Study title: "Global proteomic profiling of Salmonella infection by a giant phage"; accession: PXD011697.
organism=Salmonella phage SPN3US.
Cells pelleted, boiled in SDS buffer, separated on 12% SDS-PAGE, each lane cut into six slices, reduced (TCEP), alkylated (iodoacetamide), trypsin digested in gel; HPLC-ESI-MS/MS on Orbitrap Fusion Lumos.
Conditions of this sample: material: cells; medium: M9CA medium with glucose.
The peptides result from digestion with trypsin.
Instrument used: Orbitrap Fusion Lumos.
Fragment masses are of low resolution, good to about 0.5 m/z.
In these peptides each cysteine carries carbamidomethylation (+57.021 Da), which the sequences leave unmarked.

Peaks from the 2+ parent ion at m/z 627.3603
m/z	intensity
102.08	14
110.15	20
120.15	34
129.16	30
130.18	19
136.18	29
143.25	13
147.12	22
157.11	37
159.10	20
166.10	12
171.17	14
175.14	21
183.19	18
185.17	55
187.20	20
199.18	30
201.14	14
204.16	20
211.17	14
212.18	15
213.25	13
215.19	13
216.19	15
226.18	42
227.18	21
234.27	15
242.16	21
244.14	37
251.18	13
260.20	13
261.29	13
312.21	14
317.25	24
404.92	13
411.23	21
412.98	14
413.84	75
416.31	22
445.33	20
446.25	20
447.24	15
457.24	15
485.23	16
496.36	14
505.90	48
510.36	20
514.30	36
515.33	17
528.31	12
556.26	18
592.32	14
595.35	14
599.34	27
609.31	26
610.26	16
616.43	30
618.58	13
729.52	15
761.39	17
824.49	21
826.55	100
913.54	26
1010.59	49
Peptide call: ENPSPLTVVLGK (confident)
Mods: none
Theoretical neutral mass: 1252.7027 Da
Precursor mass error: +2.7 ppm
Backbone bonds with an ion: 10 of 11
Precursor neutral mass: 1252.706 Da
Order taken from the database: E1-N2
Labelled peaks:
102.08	14	a_1
110.15	20	none
120.15	34	none
129.16	30	y_1-H2O
130.18	19	none
136.18	29	none
143.25	13	none
147.12	22	y_1
157.11	37	none
159.10	20	none
166.10	12	none
171.17	14	none
175.14	21	none
183.19	18	none
185.17	55	none
187.20	20	none
199.18	30	none
201.14	14	none
204.16	20	y_2
211.17	14	none
212.18	15	none
213.25	13	none
215.19	13	none
216.19	15	a_2
226.18	42	b_2-H2O
227.18	21	none
234.27	15	none
242.16	21	none
244.14	37	b_2
251.18	13	none
260.20	13	none
261.29	13	none
312.21	14	none
317.25	24	y_3
404.92	13	none
411.23	21	b_4-NH3
412.98	14	none
413.84	75	y_8++
416.31	22	y_4
445.33	20	none
446.25	20	none
447.24	15	none
457.24	15	none
485.23	16	none
496.36	14	none
505.90	48	y_10++
510.36	20	none
514.30	36	none
515.33	17	y_5
528.31	12	none
556.26	18	none
592.32	14	none
595.35	14	none
599.34	27	y_6-NH3
609.31	26	none
610.26	16	none
616.43	30	y_6
618.58	13	parent-H2O++
729.52	15	y_7
761.39	17	none
824.49	21	none
826.55	100	y_8
913.54	26	y_9
1010.59	49	y_10